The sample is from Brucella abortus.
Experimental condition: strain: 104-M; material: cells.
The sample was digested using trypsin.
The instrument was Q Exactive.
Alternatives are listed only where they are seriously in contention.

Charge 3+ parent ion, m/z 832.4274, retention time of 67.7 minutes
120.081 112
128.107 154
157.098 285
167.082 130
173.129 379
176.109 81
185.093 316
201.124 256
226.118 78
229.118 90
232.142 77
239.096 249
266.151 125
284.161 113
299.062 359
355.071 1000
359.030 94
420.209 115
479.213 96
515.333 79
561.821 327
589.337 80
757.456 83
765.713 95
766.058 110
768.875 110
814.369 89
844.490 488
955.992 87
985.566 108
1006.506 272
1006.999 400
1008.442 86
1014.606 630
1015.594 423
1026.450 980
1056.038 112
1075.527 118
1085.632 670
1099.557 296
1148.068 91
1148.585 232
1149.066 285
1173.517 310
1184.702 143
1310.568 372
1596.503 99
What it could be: {"VTPSVTNFLLIHFPDDAAHSADK": "near certain, 99%"}
Modifications: none; Share of listed intensity explained: 38%; Cleavages seen: 11 of 22
Peak identities: 420.209 -> y_4, 814.369 -> y_8, 1026.450 -> y_10, 1173.517 -> y_11, 1310.568 -> y_12, 768.875 -> y_14++, 955.992 -> y_17++, 1006.506 -> y_18++, 1056.038 -> y_19++, 1099.557 -> y_20++, 1148.068 -> y_21++, 201.124 -> b_2, 1008.442 -> y_10-H2O, 173.129 -> a_2, 266.151 -> internal PSV-H2O, 284.161 -> internal PSV, 120.081 -> imm. F, 1006.999 -> y_18++ M+1
Likely co-fragmented peptide: FTTEVAGISELGLIGR (2+, m/z 831.96): 232.142 -> y_2, 479.213 -> b_4, 515.333 -> y_5, 757.456 -> y_7, 844.490 -> y_8, 1085.632 -> y_11, 1148.585 -> b_11, 1184.702 -> y_12